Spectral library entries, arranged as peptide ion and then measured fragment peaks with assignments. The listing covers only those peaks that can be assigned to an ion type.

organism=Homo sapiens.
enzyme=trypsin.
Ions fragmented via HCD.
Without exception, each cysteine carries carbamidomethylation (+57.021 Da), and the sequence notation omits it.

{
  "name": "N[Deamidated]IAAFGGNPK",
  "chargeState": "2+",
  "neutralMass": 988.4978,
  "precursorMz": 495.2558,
  "mzs": [115.087, 120.081, 129.102, 143.082, 147.113, 201.124, 205.098, 226.155, 229.118, 244.166, 282.144, 300.156, 310.162, 341.181, 343.197, 358.210, 371.194, 376.160, 398.204, 415.231, 455.227, 472.252, 602.298, 619.320, 690.357, 744.372, 761.394],
  "intensities": [26, 75, 42, 38, 34, 1000, 17, 72, 423, 244, 15, 185, 38, 42, 45, 34, 33, 54, 27, 50, 30, 299, 32, 467, 367, 17, 603],
  "label": ["internal-AA-CO", "F immonium", "y1-H2O+", "internal-AA", "y1+", "a2+", "internal-FG", "y2-H2O+", "b2+", "y2+", "b3-H2O+", "b3+", "y6++", "y3-NH3+", "a4+", "y3+", "b4+", "internal-FGGN", "y4-NH3+", "y4+", "y5-NH3+", "y5+", "y6-NH3+", "y6+", "y7+", "y8-NH3+", "y8+"]
}
Confidence: high

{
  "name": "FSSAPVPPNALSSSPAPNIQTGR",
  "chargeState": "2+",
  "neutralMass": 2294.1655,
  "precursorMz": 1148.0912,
  "mzs": [169.133, 175.118, 197.128, 304.127, 375.164, 380.191, 393.172, 461.242, 490.227, 493.274, 561.301, 571.284, 574.329, 589.295, 785.425, 845.427, 853.941, 951.997, 953.513, 1040.543, 1127.570, 1214.608, 1327.706, 1512.776, 1589.786, 1609.818, 1706.873],
  "intensities": [49, 48, 44, 25, 67, 26, 27, 48, 45, 67, 28, 75, 20, 51, 106, 54, 1000, 20, 146, 26, 59, 133, 59, 65, 52, 64, 512],
  "label": ["internal-PV-CO", "y1+", "internal-PV", "b3-H2O+", "b4-H2O+", "internal-PPNA", "b4+", "y4+", "b5+", "internal-PPNAL", "a6+", "b6-H2O+", "y5+", "b6+", "y7+", "y17-NH3++", "y17++", "y19++", "y9+", "y10+", "y11+", "y12+", "y13+", "y15+", "b17-H2O+", "y16+", "y17+"]
}
Confidence: high

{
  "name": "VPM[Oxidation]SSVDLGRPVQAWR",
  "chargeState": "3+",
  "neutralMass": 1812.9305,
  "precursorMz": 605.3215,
  "mzs": [159.092, 169.134, 175.120, 197.130, 332.129, 485.275, 541.818, 572.298, 599.332, 633.257, 648.861, 649.368, 692.383, 726.895, 727.395, 732.328, 735.898, 736.399, 756.416, 777.417, 800.412, 809.417, 825.945, 857.943, 858.445],
  "intensities": [28, 67, 35, 41, 16, 30, 310, 1000, 90, 39, 40, 55, 103, 20, 26, 20, 399, 409, 68, 203, 20, 239, 70, 56, 77],
  "label": ["W immonium", "a2+", "y1+", "b2+", "internal-PM[Oxidation]S", "y8++", "y9++", "y15+++", "y10++", "internal-PM[Oxidation]SSVD", "y11++", "y11++ isotope", "y12++", "y13-H2O++", "y13-H2O++ isotope", "b7+", "y13++", "y13++ isotope", "y6+", "y14-CH4SO++", "y14-H2O++", "y14++", "y15-CH4SO++", "y15++", "y15++ isotope"]
}
Confidence: high

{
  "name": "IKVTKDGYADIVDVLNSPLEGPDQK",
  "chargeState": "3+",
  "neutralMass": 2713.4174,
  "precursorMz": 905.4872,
  "mzs": [101.072, 102.055, 129.102, 130.087, 136.075, 242.186, 258.145, 275.171, 341.254, 487.252, 544.271, 546.287, 602.830, 655.298, 673.312, 709.874, 865.426, 866.433, 883.449, 952.471, 970.489, 976.551, 1084.523, 1180.567, 1197.605, 1198.605, 1204.639],
  "intensities": [159, 119, 1000, 118, 891, 193, 115, 131, 122, 134, 620, 614, 167, 117, 477, 415, 119, 122, 718, 134, 400, 113, 769, 148, 155, 172, 177],
  "label": ["Q immonium", "E immonium", "y1-H2O+", "y1-NH3+", "Y immonium", "b2+", "y2-NH3+", "y2+", "b3+", "y4+", "y5+", "b10++", "b11++", "y6-H2O+", "y6+", "b13++", "y8-H2O+", "y8-NH3+", "y8+", "y9-H2O+", "y9+", "b9+", "y10+", "y11-NH3+", "y11+", "y11+ isotope", "b11+"]
}
Confidence: high

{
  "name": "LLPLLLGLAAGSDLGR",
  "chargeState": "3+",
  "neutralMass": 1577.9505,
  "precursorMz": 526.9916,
  "mzs": [115.087, 143.082, 158.093, 175.119, 183.149, 199.181, 201.124, 211.145, 215.114, 227.176, 229.118, 232.141, 293.652, 324.228, 329.170, 345.225, 437.313, 460.251, 494.334, 547.282, 586.299, 604.305, 607.418, 675.342, 720.500, 746.381, 859.464, 916.487, 1029.568, 1142.649],
  "intensities": [54, 58, 40, 181, 308, 757, 56, 476, 40, 234, 49, 67, 65, 356, 130, 507, 150, 201, 216, 155, 41, 1000, 333, 620, 173, 347, 60, 307, 114, 57],
  "label": ["internal-AA-CO", "internal-AA", "y1-NH3+", "y1+", "internal-LP-CO", "a2+", "internal-DL-CO", "internal-LP", "y2-NH3+", "b2+", "internal-DL", "y2+", "y6-H2O++", "b3+", "y7-H2O++", "y3+", "b4+", "y4+", "internal-PLLLG", "y5+", "y6-H2O+", "y6+", "internal-PLLLGL", "y7+", "b7+", "y8+", "y9+", "y10+", "y11+", "y12+"]
}
Confidence: high

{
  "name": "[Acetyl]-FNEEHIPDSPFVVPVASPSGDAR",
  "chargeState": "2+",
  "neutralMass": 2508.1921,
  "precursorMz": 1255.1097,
  "mzs": [110.071, 175.118, 223.155, 246.156, 251.150, 267.108, 268.165, 286.118, 304.128, 380.193, 415.161, 433.171, 544.204, 562.213, 602.289, 643.305, 671.278, 681.262, 689.323, 699.273, 760.363, 784.363, 794.351, 812.358, 956.479, 1055.549, 1398.741, 1485.767, 1697.846],
  "intensities": [215, 71, 73, 279, 96, 48, 85, 87, 42, 49, 57, 63, 33, 190, 85, 23, 187, 274, 70, 816, 59, 78, 64, 283, 312, 111, 147, 283, 1000],
  "label": ["H immonium", "y1+", "internal-HI-CO", "y2+", "internal-HI", "internal-EH", "internal-PVA", "b2-H2O+", "b2+", "internal-EHI", "b3-H2O+", "b3+", "b4-H2O+", "b4+", "y6+", "internal-PDSPFV", "a5+", "b5-H2O+", "y7+", "b5+", "y8+", "a6+", "b6-H2O+", "b6+", "y10+", "y11+", "y14+", "y15+", "y17+"]
}
Confidence: high